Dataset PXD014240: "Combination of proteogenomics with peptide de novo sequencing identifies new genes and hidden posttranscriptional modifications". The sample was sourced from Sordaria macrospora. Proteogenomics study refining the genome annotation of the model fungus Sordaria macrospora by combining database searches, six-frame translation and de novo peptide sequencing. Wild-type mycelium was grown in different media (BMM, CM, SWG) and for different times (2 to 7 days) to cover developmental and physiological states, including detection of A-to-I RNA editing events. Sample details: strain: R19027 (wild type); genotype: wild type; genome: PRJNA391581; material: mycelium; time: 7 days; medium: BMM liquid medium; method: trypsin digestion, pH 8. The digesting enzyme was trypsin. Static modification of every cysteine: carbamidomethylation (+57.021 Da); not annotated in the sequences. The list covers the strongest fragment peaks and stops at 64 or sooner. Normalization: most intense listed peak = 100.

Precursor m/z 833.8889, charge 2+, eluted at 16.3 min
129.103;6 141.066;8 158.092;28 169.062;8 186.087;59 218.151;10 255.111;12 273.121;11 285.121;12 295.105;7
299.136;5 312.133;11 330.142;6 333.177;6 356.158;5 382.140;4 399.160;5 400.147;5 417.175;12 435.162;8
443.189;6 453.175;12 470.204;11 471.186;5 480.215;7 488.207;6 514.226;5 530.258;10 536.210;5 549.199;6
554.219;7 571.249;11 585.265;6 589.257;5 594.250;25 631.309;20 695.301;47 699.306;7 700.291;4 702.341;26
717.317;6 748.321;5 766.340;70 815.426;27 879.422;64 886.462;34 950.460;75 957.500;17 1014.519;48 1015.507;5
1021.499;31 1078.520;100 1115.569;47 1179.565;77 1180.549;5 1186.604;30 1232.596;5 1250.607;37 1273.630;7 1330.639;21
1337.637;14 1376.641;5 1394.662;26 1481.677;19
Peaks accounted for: 218.151 y2 +AK; 333.177 y3 +D; 480.215 y4 +M(+15.99); 594.250 y5 +N; 695.301 y6 +T; 766.340 y7 +A; 879.422 y8 +L; 950.460 y9 +A; 1021.499 y10 +A; 1078.520 y11 +G; 1179.565 y12 +T; 1250.607 y13 +A; 1337.637 y14 +S; 1394.662 y15 +G; 1481.677 y16 +S; 186.087 b2 +NA; 273.121 b3 +S; 330.142 b4 +G; 417.175 b5 +S; 488.207 b6 +A; 589.257 b7 +T; 717.317 b9 +GA; 129.103 y1-H2O; 530.258 y5-CH4SO; 631.309 y6-CH4SO; 702.341 y7-CH4SO; 748.321 y7-H2O; 815.426 y8-CH4SO; 886.462 y9-CH4SO; 957.500 y10-CH4SO; 1014.519 y11-CH4SO; 1115.569 y12-CH4SO; 1186.604 y13-CH4SO; 1232.596 y13-H2O; 1273.630 y14-CH4SO; 1376.641 y15-H2O; 169.062 b2-NH3; 255.111 b3-H2O; 312.133 b4-H2O; 399.160 b5-H2O; 400.147 b5-NH3; 470.204 b6-H2O; 471.186 b6-NH3; 571.249 b7-H2O; 699.306 b9-H2O; 700.291 b9-NH3; 158.092 a2
Suggested sequence: NASGSATGAALATNM(+15.99)DAK
Estimated probability: 99%
Mods: oxidation on M15
Molecular formula: C65H111N21O28S
Calculated monoisotopic mass: 1665.7628 Da
Mass error: +0.3 ppm
Explained intensity: 90%
Backbone bonds with an ion: 15 of 17
Source protein: NADH-cytochrome b5 reductase (SMACR_03076, A0A8S8ZR34)
Residues: 49-66
Protein's organism: Sordaria macrospora
Measured neutral mass: 1665.763 Da